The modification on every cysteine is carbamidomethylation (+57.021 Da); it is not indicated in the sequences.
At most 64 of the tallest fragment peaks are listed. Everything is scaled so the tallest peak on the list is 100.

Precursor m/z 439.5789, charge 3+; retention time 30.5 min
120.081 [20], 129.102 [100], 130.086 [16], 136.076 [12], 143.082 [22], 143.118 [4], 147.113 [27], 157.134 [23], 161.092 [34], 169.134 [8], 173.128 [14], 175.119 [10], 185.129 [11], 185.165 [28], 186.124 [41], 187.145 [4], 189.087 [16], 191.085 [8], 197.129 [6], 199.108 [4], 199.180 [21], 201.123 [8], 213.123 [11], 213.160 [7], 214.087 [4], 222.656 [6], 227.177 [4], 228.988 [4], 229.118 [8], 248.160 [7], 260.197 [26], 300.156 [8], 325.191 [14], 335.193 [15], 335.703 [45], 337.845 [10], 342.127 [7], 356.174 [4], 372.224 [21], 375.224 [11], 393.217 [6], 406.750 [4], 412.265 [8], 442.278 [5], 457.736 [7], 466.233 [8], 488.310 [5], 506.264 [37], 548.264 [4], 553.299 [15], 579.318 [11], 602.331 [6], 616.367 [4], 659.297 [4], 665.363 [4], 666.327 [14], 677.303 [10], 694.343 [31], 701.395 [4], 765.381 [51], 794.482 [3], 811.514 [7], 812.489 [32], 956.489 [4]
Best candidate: TSMGKPVQIN(deam)LK [99%]
Error: -1.6 ppm
Neutral mass: 1315.715 Da
Order not shown by the fragments: T1-S2, M3-K5, P6-V7
Peak labels: y1-H2O = 129.102; y1-NH3 = 130.086; y1 = 147.113; a2 = 161.092; b2 = 189.087; y2 = 260.197; y3 = 375.224; y7(2+) = 406.750; y4 = 488.310; y5 = 616.367; y7 = 812.489

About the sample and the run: Conditions of this sample: organism: Metallosphaera javensis; material: whole cells; treatment: none (host monoculture). Digested with trypsin. Spectra were recorded on Orbitrap Exploris 480 using HCD fragmentation.